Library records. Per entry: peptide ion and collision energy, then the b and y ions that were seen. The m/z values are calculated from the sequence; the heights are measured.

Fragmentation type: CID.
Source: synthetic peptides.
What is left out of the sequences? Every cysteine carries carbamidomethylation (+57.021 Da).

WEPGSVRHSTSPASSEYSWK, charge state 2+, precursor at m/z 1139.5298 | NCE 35
<peaks>
[333.192, 1] (y2)
[413.182, 1] (b3)
[420.224, 2] (y3)
[470.203, 1] (b4)
[557.235, 1] (b5)
[569.275, 1] (b10^2+)
[583.287, 6] (y4)
[656.304, 1] (b6)
[661.318, 1] (b12^2+)
[665.302, 1] (y12^2+)
[712.330, 1] (y5)
[733.831, 1] (y13^2+)
[740.352, 1] (b14^2+)
[783.868, 1] (b15^2+)
[799.362, 2] (y6)
[811.882, 1] (y14^2+)
[812.405, 3] (b7)
[848.390, 2] (b16^2+)
[861.416, 1] (y15^2+)
[886.394, 4] (y7)
[904.932, 1] (y16^2+)
[929.921, 2] (b17^2+)
[933.442, 1] (y17^2+)
[949.464, 3] (b8)
[973.437, 24] (b18^2+)
[981.969, 100] (y18^2+)
[1036.496, 3] (b9)
[1046.490, 2] (y19^2+)
[1054.484, 12] (y9)
[1066.477, 13] (b19^2+)
[1141.516, 1] (y10)
[1224.576, 4] (b11)
[1242.564, 3] (y11)
[1321.628, 1] (b12)
[1329.596, 3] (y12)
[1392.666, 4] (b13)
[1466.655, 4] (y13)
[1479.698, 1] (b14)
[1566.729, 1] (b15)
[1622.756, 2] (y14)
[1695.772, 5] (b16)
[1721.824, 1] (y15)
[1858.835, 3] (b17)
[1945.868, 1] (b18)
[1962.930, 1] (y18)
</peaks>

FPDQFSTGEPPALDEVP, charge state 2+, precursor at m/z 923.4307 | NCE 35
<peaks>
[344.182, 2] (y3)
[459.209, 2] (y4)
[488.214, 2] (b4)
[635.282, 8] (b5)
[722.314, 31] (b6)
[740.383, 9] (y7)
[823.362, 19] (b7)
[837.435, 72] (y8)
[880.384, 9] (b8)
[966.478, 3] (y9)
[1009.426, 100] (b9)
[1023.499, 5] (y10)
[1124.547, 3] (y11)
[1203.532, 1] (b11)
[1211.579, 3] (y12)
[1274.569, 7] (b12)
[1387.653, 13] (b13)
[1502.680, 1] (b14)
[1631.722, 7] (b15)
[1730.791, 8] (b16)
</peaks>

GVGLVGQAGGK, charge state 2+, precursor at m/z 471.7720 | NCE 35
<peaks>
[147.113, 1] (y1)
[157.097, 6] (b2)
[204.134, 2] (y2)
[214.119, 11] (b3)
[259.140, 1] (y6^2+)
[261.156, 5] (y3)
[308.674, 3] (y7^2+)
[327.203, 36] (b4)
[332.193, 6] (y4)
[365.216, 1] (y8^2+)
[393.727, 16] (y9^2+)
[426.271, 60] (b5)
[443.261, 2] (y10^2+)
[460.251, 6] (y5)
[483.293, 2] (b6)
[517.273, 100] (y6)
[611.351, 2] (b7)
[616.341, 92] (y7)
[682.388, 3] (b8)
[729.425, 4] (y8)
[739.410, 3] (b9)
[786.447, 32] (y9)
[796.431, 1] (b10)
[885.515, 1] (y10)
</peaks>